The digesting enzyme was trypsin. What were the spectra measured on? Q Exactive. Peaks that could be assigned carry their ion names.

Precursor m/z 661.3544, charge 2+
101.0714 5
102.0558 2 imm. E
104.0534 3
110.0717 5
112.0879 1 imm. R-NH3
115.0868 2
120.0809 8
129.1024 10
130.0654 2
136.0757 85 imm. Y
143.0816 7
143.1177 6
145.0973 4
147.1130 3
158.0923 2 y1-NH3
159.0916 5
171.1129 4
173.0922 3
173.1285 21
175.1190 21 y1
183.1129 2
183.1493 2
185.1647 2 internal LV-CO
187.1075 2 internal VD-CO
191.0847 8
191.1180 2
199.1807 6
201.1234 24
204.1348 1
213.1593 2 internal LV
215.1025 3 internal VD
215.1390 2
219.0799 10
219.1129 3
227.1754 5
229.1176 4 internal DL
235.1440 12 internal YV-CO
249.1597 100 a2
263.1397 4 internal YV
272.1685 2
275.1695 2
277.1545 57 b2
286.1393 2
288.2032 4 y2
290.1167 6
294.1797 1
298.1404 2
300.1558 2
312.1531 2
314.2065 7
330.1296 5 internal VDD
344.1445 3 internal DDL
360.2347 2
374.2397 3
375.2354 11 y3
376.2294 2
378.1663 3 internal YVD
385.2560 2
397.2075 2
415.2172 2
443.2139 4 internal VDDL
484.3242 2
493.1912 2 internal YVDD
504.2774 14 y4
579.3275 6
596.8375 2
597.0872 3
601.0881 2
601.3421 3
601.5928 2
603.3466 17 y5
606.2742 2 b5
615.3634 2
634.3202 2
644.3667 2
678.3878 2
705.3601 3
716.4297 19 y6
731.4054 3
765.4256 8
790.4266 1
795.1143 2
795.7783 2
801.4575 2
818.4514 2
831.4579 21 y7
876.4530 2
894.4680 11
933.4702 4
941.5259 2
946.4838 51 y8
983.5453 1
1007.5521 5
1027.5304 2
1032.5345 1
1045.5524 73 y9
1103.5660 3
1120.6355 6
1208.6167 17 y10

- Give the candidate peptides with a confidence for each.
  1. IYVDDLVESIR (prob. 99%)
Likely also present: TVLLESVGALYR (2+, m/z 660.88): 201.1234 b2, 314.2065 b3, 579.3275 y5, 765.4256 y7, 894.4680 y8, 1007.5521 y9, 1120.6355 y10